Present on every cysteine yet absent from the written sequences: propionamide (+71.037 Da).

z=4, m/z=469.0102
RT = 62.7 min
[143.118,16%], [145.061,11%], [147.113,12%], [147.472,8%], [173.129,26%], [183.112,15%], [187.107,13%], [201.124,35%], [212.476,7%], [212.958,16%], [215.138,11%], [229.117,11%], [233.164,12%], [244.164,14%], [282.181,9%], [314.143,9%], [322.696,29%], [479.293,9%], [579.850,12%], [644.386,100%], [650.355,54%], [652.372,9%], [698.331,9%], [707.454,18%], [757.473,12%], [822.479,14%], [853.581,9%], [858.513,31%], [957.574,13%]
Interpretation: VDGSGQTAVTVTLPFRPK (highly likely, 90%)
Chemical formula: C83H137N23O26
Precursor mass error: +0.6 ppm
Matched intensity: 61%
Cleavages seen: 6 of 17
Source protein: Low-density lipoprotein receptor-related protein 2 (LRP2, F1N6H1)
Residues: 2617-2634
Organism: Bos taurus
Neutral mass: 1872.012 Da
Order taken from the database: V1-T10, P14-R16
Fragment annotation:
- GS internal, 145.06
- y1, 147.11
- VT-CO internal, 173.13
- VT-H2O internal, 183.11
- a2, 187.11
- VT internal, 201.12
- TL internal, 215.14
- y2, 244.16
- y5++, 322.70
- y8++, 479.29
- y5, 644.39
- y6, 757.47
- y7, 858.51
- y8, 957.57

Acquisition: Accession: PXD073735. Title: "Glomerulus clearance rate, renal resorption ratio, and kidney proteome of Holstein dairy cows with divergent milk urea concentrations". Biological source: Bos taurus. enzyme=trypsin. The mass spectrometer was Q Exactive HF.